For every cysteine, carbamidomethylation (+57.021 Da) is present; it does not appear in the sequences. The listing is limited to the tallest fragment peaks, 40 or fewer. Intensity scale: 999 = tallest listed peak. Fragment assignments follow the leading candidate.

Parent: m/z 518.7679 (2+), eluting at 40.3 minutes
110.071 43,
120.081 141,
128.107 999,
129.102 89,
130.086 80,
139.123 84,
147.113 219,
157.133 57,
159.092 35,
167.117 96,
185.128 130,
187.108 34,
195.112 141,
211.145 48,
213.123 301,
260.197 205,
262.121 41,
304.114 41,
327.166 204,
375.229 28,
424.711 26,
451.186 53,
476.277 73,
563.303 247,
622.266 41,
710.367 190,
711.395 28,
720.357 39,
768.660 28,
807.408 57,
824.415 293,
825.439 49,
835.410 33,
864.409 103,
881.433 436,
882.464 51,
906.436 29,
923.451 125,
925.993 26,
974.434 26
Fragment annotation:
| m/z | ion |
|---|---|
| 147.113 | y(1) |
| 260.197 | y(2) |
| 563.303 | y(5) |
| 710.367 | y(6) |
| 824.415 | y(7) |
| 881.433 | y(8) |
| 213.123 | b(2) |
| 327.166 | b(3) |
| 129.102 | y(1)-H2O |
| 130.086 | y(1)-NH3 |
| 864.409 | y(8)-NH3 |
| 195.112 | b(2)-H2O |
| 128.107 | a(1) |
| 185.128 | a(2) |
| 304.114 | int(STD) |
| 120.081 | immonium F |
Sequence: (+42.01)-IGNFSTDIK 99%
Modified residues: acetylation on the N-terminus; Formula: C46H73N11O16; Theoretical neutral mass: 1035.5237 Da; Precursor error: -2.3 ppm; Explained intensity: 77%; Backbone bonds with an ion: 6 of 8; Order taken from the database: S5-D7

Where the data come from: Sample species: Homo sapiens. The enzyme used for digestion was trypsin. MS2 fragmentation method: HCD.